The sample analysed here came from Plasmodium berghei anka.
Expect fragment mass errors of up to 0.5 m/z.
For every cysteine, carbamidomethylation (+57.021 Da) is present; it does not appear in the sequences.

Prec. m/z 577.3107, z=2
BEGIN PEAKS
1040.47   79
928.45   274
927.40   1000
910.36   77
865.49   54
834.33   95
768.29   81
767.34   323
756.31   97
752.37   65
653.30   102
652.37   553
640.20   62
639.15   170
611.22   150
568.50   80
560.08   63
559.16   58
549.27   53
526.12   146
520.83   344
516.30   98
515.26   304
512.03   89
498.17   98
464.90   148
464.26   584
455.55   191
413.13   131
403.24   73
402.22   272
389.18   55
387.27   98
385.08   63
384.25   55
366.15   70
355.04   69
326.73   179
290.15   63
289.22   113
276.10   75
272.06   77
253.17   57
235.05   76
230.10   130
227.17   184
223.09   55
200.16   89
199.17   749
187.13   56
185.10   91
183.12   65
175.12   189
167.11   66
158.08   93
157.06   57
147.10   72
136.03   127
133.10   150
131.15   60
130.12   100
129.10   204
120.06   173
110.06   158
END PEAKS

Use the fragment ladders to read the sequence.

The precursor is at m/z 577.3107, its charge is 2+, and its neutral mass is 1152.607 Da.

Start at 19.018 (water plus a proton) and follow the y series from the C-terminus:
y1 175.12: +156.10 = R
y2 289.22: +114.10 = N
y3 402.22: +113.00 = L/I
y4 515.26: +113.04 = L/I
y5 652.37: +137.11 = H
y6 767.34: +114.97 = D
y7 927.40: +160.06 = C(+57.02)
y8 1040.47: +113.07 = L/I
Interval from the last y ion to the full peptide (MH+): 113.14 = L/I

b-ion series, N-terminus onward, starting at 1.007 (a proton):
b2 227.17: +226.16 = tentatively E + P, or L/I + L/I, order unknown
b3 387.27: +160.10 = C(+57.02)
b5 639.15: +251.88 = tentatively D + H, order unknown
b6 752.37: +113.22 = L/I
b7 865.49: +113.12 = L/I
Final b -> MH+ less water: 270.11 = tentatively N + R, order unknown

Result: LICDHIINR, 1152.607 Da (calculated). Telling L from I takes more than these masses.

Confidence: 99%
Fragment matches:
mz,ion
110.06,immonium H
157.06,y1-18
158.08,y1-17
175.12,y1
199.17,a2
227.17,b2
272.06,y2-17
289.22,y2
326.73,y5^2
387.27,b3
402.22,y3
403.24,y3 M+1
464.26,y7^2
515.26,y4
516.30,y4 M+1
520.83,y8^2
568.50,parent-18^2
639.15,b5
640.20,b5 M+1
652.37,y5
653.30,y5 M+1
752.37,b6
767.34,y6
768.29,y6 M+1
865.49,b7
910.36,y7-17
927.40,y7
928.45,y7 M+1
1040.47,y8